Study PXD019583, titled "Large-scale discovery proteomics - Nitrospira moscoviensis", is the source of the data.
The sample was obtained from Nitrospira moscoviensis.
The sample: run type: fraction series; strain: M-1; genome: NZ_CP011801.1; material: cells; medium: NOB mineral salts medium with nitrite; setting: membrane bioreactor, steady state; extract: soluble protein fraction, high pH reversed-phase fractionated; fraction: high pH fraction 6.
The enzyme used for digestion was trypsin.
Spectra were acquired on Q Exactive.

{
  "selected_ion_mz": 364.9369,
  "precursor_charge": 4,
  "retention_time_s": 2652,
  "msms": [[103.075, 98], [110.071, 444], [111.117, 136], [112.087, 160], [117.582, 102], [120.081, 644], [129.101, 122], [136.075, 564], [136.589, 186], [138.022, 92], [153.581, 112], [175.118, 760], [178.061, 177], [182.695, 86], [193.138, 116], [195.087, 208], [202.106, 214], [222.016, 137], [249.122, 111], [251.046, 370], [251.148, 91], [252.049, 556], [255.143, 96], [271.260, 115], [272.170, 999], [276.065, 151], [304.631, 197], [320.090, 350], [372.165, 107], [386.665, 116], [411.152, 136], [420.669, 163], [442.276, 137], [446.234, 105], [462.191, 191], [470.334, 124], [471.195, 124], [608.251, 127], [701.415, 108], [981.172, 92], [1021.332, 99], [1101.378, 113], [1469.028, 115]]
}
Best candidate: GHEFHYSTLIPR
Posterior probability: 90%
Competing matches: -
Modified residues: none | Elemental formula: C67H97N19O18 | Matched intensity: 51% | From protein: Cobyrinate a,c-diamide synthase (cbiA, A0A0K2GBA6) | Protein positions: 393-404 | Protein's organism: Nitrospira moscoviensis | Observed mass: 1455.718 Da | Stretches of unproven order: G1-H2, E3-F4, Y6-I10
Ions assigned: 110.071 is imm. H, 112.087 is imm. R-NH3, 120.081 is imm. F, 136.075 is imm. Y, 136.589 is y2^2, 175.118 is y1, 195.087 is b2, 255.143 is y2-NH3, 272.170 is y2, 304.631 is b5^2, 420.669 is b7-H2O^2, 471.195 is b4, 608.251 is b5